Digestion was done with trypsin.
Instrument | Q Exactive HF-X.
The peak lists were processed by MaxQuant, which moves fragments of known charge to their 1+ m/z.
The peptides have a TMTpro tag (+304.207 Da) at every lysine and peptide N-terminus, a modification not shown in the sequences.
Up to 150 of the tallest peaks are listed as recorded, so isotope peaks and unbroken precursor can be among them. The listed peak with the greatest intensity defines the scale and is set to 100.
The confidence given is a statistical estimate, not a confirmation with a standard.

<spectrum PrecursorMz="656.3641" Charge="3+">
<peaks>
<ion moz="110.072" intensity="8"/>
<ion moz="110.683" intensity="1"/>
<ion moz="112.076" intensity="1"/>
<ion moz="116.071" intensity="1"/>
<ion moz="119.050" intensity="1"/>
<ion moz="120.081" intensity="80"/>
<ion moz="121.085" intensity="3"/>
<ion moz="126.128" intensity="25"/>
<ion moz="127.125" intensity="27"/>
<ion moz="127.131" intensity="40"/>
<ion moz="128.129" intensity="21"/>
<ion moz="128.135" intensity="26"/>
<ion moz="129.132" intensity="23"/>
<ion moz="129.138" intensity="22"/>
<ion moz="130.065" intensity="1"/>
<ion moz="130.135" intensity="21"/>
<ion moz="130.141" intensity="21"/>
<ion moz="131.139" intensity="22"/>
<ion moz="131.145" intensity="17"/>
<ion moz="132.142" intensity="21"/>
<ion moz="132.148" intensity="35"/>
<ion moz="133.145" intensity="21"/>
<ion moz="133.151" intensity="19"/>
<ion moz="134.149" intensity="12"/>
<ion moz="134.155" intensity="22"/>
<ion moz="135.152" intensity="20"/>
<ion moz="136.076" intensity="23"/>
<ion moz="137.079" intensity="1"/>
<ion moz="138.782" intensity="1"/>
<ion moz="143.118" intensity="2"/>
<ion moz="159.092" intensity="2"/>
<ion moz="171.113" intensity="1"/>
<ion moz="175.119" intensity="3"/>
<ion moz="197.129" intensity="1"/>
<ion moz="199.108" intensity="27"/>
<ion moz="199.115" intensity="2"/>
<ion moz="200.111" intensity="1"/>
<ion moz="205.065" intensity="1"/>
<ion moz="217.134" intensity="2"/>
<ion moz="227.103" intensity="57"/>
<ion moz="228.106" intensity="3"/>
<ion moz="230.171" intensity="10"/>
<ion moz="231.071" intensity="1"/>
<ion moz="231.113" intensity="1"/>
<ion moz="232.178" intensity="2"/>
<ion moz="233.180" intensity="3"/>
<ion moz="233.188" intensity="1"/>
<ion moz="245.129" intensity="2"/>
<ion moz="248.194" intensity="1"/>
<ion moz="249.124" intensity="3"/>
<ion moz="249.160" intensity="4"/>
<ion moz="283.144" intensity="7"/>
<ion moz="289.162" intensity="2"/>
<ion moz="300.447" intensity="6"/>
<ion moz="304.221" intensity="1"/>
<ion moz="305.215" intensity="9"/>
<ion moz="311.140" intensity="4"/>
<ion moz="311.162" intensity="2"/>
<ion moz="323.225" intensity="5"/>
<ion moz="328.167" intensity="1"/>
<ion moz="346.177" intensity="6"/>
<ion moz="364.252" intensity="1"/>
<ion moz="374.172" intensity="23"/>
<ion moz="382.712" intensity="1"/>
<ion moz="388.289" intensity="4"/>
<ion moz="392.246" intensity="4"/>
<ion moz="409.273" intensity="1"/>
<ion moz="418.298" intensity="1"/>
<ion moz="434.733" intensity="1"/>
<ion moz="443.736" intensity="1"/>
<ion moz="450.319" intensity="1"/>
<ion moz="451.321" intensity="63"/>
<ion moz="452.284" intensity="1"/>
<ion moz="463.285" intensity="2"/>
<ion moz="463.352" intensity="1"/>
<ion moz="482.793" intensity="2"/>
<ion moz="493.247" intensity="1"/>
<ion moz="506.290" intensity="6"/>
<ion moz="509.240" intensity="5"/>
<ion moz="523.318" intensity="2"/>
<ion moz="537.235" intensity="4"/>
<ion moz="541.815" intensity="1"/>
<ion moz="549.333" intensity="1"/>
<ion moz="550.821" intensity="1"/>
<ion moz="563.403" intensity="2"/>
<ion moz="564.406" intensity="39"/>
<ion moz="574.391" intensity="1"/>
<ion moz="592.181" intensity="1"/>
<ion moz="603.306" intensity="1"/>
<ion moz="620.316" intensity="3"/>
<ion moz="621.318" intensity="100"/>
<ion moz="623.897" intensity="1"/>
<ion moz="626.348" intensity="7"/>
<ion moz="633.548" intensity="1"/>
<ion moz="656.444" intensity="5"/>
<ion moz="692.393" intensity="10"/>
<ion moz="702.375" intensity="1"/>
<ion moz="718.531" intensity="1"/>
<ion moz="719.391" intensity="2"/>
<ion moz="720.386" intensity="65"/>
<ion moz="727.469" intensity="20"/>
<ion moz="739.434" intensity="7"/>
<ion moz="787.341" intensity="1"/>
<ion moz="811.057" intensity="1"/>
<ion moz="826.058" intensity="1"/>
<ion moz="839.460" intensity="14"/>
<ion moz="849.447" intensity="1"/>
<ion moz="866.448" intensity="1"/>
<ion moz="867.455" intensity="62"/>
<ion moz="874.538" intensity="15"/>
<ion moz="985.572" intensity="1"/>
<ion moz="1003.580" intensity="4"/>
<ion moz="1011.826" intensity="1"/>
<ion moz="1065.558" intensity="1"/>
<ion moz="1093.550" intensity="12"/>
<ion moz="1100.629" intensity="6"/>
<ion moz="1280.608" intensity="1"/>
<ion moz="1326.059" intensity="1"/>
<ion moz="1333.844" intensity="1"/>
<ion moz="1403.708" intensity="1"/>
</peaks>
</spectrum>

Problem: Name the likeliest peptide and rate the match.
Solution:
#1 SNDVFPEFYLK [0.99]

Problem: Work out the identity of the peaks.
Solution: immonium F 120.081 | immonium F+i 121.085 | reporter 126.128 | reporter 127.125 | reporter 127.131 | reporter 128.129 | reporter 128.135 | reporter 129.132 | reporter 129.138 | reporter 130.135 | reporter 130.141 | reporter 131.139 | reporter 131.145 | reporter 132.142 | reporter 132.148 | reporter 133.145 | reporter 133.151 | reporter 134.149 | reporter 134.155 | reporter 135.152 | immonium Y 136.076 | immonium Y+i 137.079 | int. PE-28 199.108 | int. PE-28+i 200.111 | int. FP-28 217.134 | int. PE 227.103 | int. PE+i 228.106 | int. FP 245.129 | int. FY-28 283.144 | tag ion 305.215 | int. FY 311.140 | a1 364.252 | int. FPE 374.172 | b1 392.246 | y1 451.321 | b2 506.290 | int. PEFY 537.235 | y6-18^2 541.815 | y6^2 550.821 | y2 564.406 | b3-18 603.306 | b3 621.318 | a4 692.393 | b4-18 702.375 | b4 720.386 | y3 727.469 | a5 839.460 | b5-18 849.447 | b5 867.455 | y4 874.538 | y5-18 985.572 | y5 1003.580 | a7 1065.558 | b7 1093.550 | y6 1100.629

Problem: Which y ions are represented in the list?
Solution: y1, y2, y3, y4, y5 and y6.

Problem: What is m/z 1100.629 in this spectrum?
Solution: The peak at m/z 1100.629 is assigned to y6, which represents the last 6 residues (PEFYLK), charge 1+.

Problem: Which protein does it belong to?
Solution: Collagen alpha-3(VI) chain (COL6A3, P12111), residues 1481 to 1491.